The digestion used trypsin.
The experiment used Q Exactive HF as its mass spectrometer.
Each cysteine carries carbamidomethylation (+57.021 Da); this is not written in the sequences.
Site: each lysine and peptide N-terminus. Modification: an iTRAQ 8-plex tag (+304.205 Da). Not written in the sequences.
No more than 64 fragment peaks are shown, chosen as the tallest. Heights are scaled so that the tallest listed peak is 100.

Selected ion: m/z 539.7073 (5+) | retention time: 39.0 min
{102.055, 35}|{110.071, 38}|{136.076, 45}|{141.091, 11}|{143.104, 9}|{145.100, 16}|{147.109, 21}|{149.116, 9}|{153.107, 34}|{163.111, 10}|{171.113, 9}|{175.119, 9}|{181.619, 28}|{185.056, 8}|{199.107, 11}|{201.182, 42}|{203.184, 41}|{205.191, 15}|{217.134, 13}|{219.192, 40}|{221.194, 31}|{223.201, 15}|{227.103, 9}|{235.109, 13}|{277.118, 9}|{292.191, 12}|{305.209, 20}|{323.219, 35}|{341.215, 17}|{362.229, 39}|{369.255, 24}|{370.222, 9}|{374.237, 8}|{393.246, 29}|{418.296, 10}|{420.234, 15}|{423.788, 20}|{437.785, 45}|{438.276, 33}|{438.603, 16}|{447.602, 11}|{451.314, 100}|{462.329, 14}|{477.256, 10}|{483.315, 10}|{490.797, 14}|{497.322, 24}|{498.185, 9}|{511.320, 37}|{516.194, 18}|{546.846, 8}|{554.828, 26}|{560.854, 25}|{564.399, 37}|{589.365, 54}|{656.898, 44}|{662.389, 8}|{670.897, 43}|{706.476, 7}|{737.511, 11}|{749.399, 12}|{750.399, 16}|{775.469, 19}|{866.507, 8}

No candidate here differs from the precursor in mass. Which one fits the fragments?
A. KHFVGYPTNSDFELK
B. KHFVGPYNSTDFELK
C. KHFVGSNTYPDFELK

Candidate A. Matching the b and y ions to the spectrum gives 14 for A, 12 for B and 12 for C.

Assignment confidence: 0.98
Annotation: 451.314 y(1), 589.365 b(5)^2, 136.076 Y immonium, 437.785 b(2)^2, 670.897 b(6)^2, 110.071 H immonium, 564.399 y(2), 511.320 b(3)^2, 102.055 E immonium, 393.246 b(5)^3, 560.854 b(4)^2, 369.255 b(1)^2, 305.209 tag ion, 341.215 b(3)^3, 292.191 b(2)^3, 737.511 b(1), 447.602 b(6)^3, 662.389 b(6)-NH3^2, 374.237 b(4)^3